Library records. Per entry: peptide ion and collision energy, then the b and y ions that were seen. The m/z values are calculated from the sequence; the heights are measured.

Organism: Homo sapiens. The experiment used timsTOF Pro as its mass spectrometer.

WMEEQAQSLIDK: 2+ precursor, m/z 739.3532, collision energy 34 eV
<pre>
262.140/653 y2
318.127/242 b2
375.224/396 y3
447.170/786 b3
488.308/257 y4
575.340/999 y5
576.212/223 b4
703.398/480 y6
704.271/623 b5
774.436/761 y7
775.308/440 b6
902.494/203 y8
903.367/124 b7
990.399/119 b8
1031.537/282 y9
1103.483/49 b9
1160.579/381 y10
1216.567/356 b10
1291.620/514 y11
</pre>

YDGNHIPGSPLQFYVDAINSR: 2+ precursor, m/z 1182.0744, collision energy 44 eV
<pre>
376.194/999 y3
560.315/262 y5
587.221/627 b5
700.305/682 b6
797.358/627 b7
854.379/379 b8
937.474/606 y8
1422.738/434 y12
1663.844/296 y15
</pre>

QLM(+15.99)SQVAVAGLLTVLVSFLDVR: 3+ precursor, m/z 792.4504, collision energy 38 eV
<pre>
274.187/485 y2
325.187/713 y5(2+)
389.214/415 y3
474.779/818 y8(2+)
476.217/403 b4
502.298/304 y4
524.313/736 y9(2+)
604.276/356 b5
649.367/783 y5
703.344/356 b6
736.399/999 y6
774.381/473 b7
835.467/836 y7
873.450/415 b8
944.487/502 b9
948.551/759 y8
950.567/216 y18(2+)
1001.508/374 b10
1047.620/497 y9
1114.593/333 b11
1148.667/199 y10
</pre>

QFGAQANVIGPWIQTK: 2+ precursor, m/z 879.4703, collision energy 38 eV
<pre>
248.160/959 y2
276.134/131 b2
333.156/384 b3
376.219/969 y3
404.193/356 b4
489.303/103 y4
532.251/272 b5
603.289/264 b6
675.382/178 y5
717.331/56 b7
772.435/440 y6
816.400/56 b8
829.457/999 y7
929.484/238 b9
942.541/872 y8
986.505/223 b10
1041.609/268 y9
1155.652/109 y10
1226.689/135 y11
1269.637/154 b12
1354.748/201 y12
1382.722/52 b13
1482.806/45 y14
1611.828/17 b15
</pre>

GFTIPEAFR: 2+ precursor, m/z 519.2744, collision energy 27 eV
<pre>
393.224/905 y3
522.267/763 y4
619.320/999 y5
732.404/443 y6
833.452/509 y7
</pre>

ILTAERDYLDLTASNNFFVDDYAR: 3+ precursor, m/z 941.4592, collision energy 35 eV
<pre>
328.223/479 b3
524.246/421 y4
595.806/479 b10(2+)
630.786/555 y10(2+)
639.273/619 y5
652.348/391 b11(2+)
702.872/438 b12(2+)
709.820/999 y12(2+)
738.342/123 y6
760.344/403 y13(2+)
874.400/450 y15(2+)
885.410/292 y7
895.950/333 b16(2+)
962.494/310 b8
969.484/467 b17(2+)
1032.479/58 y8
1043.018/421 b18(2+)
1092.552/368 b19(2+)
1190.605/234 b10
1298.601/602 y22(2+)
1347.596/286 y11
1475.774/117 b13
</pre>

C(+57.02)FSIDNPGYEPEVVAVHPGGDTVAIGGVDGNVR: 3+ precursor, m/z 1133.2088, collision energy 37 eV
<pre>
274.187/459 y2
308.106/524 b2
395.138/852 b3
560.279/852 y5
623.249/688 b5
737.292/737 b6
773.390/352 y8
891.367/311 b8
895.961/819 y19(2+)
945.495/631 y20(2+)
957.938/581 b17(2+)
995.029/901 y21(2+)
1054.430/516 b9
1108.077/860 y23(2+)
1171.523/418 b22(2+)
1172.598/999 y24(2+)
1183.472/393 b10
1282.641/982 y26(2+)
1331.167/377 y27(2+)
1388.188/982 y28(2+)
1445.702/631 y29(2+)
</pre>

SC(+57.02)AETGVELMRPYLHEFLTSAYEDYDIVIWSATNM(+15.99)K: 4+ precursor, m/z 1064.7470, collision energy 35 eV
<pre>
248.070/999 b2
408.191/310 y3
509.239/911 y4
533.273/645 y9(2+)
580.276/451 y5
667.308/345 y6
853.387/80 y7
966.471/389 y8
1065.540/504 y9
1178.624/195 y10
1293.651/318 y11
1400.633/97 b24(2+)
</pre>

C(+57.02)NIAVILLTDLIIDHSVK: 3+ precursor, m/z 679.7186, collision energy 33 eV
<pre>
275.081/384 b2
333.213/551 y3
388.165/749 b3
459.202/557 b4
470.272/384 y4
520.293/570 y9(2+)
585.299/179 y5
627.359/999 y11(2+)
671.354/480 b6
683.901/230 y12(2+)
698.383/551 y6
784.439/416 b7
811.467/391 y7
825.495/679 y15(2+)
897.523/909 b8
924.551/570 y8
1039.578/192 y9
1140.626/493 y10
1226.681/147 b11
</pre>

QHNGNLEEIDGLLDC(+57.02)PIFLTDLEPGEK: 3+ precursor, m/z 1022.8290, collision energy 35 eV
<pre>
430.230/952 y4
559.272/724 y5
660.813/637 b12(2+)
672.356/810 y6
679.864/354 y12(2+)
717.355/621 b13(2+)
759.879/330 y13(2+)
774.868/999 b14(2+)
817.393/464 y14(2+)
888.431/739 y8
930.477/716 y16(2+)
959.952/464 b17(2+)
1001.515/606 y9
1035.485/637 b9
1090.028/393 b19(2+)
1148.583/322 y10
1207.534/173 b11
</pre>

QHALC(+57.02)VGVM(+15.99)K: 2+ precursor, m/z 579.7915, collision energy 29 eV
<pre>
266.125/255 b2
337.162/461 b3
450.238/999 y4
450.246/191 b4
549.307/267 y5
709.337/103 y6
709.345/95 b6
822.421/233 y7
893.458/118 y8
</pre>

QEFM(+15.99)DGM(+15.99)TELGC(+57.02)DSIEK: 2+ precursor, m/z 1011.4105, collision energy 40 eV
<pre>
258.108/999 b2
808.351/669 y7
921.435/368 y8
1151.525/519 y10
1355.582/179 y12
</pre>

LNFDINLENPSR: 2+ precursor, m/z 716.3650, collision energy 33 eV
<pre>
473.247/999 y4
490.230/485 b4
602.289/818 y5
715.373/514 y6
717.357/86 b6
829.416/828 y7
830.441/371 b7
942.500/733 y8
959.483/638 b8
1057.527/342 y9
1204.596/361 y10
</pre>

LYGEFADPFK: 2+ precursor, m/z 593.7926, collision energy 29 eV
<pre>
277.155/260 b2
294.181/359 y2
334.176/470 b3
391.234/645 y3
506.261/555 y4
577.298/401 y5
724.366/594 y6
796.351/290 b7
853.409/81 y7
893.404/90 b8
910.430/999 y8
1073.494/371 y9
</pre>